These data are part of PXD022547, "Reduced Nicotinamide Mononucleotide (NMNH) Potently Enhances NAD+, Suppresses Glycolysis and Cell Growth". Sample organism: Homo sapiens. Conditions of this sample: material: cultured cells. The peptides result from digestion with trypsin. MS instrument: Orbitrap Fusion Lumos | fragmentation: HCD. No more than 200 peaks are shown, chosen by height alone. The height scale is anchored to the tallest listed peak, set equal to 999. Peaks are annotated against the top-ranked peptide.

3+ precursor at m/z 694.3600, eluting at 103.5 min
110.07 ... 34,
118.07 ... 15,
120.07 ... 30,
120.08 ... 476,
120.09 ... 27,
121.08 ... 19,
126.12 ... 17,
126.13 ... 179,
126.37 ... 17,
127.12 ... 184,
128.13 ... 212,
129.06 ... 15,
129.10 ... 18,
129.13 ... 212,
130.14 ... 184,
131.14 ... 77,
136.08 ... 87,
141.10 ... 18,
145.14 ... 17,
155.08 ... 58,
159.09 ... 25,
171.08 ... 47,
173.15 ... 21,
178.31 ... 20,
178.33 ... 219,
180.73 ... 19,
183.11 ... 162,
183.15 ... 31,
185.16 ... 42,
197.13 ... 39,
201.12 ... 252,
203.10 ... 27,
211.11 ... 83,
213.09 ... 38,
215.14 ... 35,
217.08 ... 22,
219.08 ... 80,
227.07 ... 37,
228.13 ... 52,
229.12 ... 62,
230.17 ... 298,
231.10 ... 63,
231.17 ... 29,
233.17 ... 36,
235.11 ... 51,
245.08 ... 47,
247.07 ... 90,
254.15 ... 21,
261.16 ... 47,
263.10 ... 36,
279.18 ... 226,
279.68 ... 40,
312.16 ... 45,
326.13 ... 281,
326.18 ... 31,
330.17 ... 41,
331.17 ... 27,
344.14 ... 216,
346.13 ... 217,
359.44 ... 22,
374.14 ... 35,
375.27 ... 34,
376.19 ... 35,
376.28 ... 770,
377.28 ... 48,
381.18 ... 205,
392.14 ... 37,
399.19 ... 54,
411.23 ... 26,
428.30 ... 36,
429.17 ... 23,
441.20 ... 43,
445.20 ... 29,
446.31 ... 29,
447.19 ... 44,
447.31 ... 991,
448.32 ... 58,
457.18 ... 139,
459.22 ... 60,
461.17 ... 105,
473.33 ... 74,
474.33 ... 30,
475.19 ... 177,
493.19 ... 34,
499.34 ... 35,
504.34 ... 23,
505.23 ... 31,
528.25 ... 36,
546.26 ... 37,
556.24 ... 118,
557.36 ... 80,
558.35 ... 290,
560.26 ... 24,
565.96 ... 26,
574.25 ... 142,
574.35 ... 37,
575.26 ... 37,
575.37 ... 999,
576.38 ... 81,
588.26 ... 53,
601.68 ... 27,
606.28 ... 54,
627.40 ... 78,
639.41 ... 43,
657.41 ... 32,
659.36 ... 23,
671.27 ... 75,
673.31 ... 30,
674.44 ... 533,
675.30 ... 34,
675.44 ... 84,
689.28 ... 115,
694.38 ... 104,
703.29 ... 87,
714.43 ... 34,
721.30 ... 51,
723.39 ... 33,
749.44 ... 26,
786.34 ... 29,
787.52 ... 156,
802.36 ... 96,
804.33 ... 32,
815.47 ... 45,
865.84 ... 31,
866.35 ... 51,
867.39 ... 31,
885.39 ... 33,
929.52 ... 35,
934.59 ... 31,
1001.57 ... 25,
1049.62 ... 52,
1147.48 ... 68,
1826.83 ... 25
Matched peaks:
y1 +K[TMT6plex]: 376.28
y2 +A: 447.31
y3 +Q: 575.37
y4 +V: 674.44
y5 +L: 787.52
y6 +F: 934.59
y7 +D: 1049.62
b2 +EV: 229.12
b3 +D: 344.14
b4 +M: 475.19
b5 +V: 574.25
b6 +D: 689.28
b7 +I: 802.36
b10 +TED: 1147.48
y3-H2O: 557.36
y3-NH3: 558.35
y3-NH3²⁺: 279.68
y4-NH3: 657.41
b2-H2O: 211.11
b3-H2O: 326.13
b4-H2O: 457.18
b5-H2O: 556.24
b6-H2O: 671.27
b8-H2O: 885.39
a2: 201.12
a5: 546.26
int(IT-H2O): 197.13
int(TE-CO): 203.10
int(TE-H2O): 213.09
int(IT): 215.14
int(ED-CO): 217.08
int(DM-CO): 219.08
int(ED-H2O): 227.07
int(VQ): 228.13
int(TE): 231.10
int(FL-CO): 233.17
int(DF-CO): 235.11
int(ED): 245.08
int(DM): 247.07
int(FL): 261.16
int(DF): 263.10
int(DIT-H2O): 312.16
int(DIT): 330.17
int(EDF-H2O): 374.14
int(EDF): 392.14
int(DMVD): 461.17
int(TEDF): 493.19
int(EDFL): 505.23
F immonium: 120.08
tag ion: 230.17
reporter: 126.12
reporter: 126.13
reporter: 127.12
reporter: 128.13
reporter: 129.13
reporter: 130.14
reporter: 131.14
F immonium iso1: 121.08
tag ion iso1: 231.17
y1 iso1: 377.28
y2 iso1: 448.32
y3 iso1: 576.38
y4 iso1: 675.44
Putative IDs:
  EVDMVDITEDFLVQAK[TMT6plex] (prob. 99%)
Modifications: a TMT 6/10/11-plex tag on K16 | Chemical formula: C89[13C]4H150N19[15N]O31S | Monoisotopic mass: 2080.0601 Da | Explained intensity: 73% | Backbone bonds with an ion: 13 of 15 | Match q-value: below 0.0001 | Protein match: N-terminal Xaa-Pro-Lys N-methyltransferase 1 (NTMT1, Q9BV86) | Protein positions: 86-101 | Protein's organism: Homo sapiens | Neutral mass: 2080.058 Da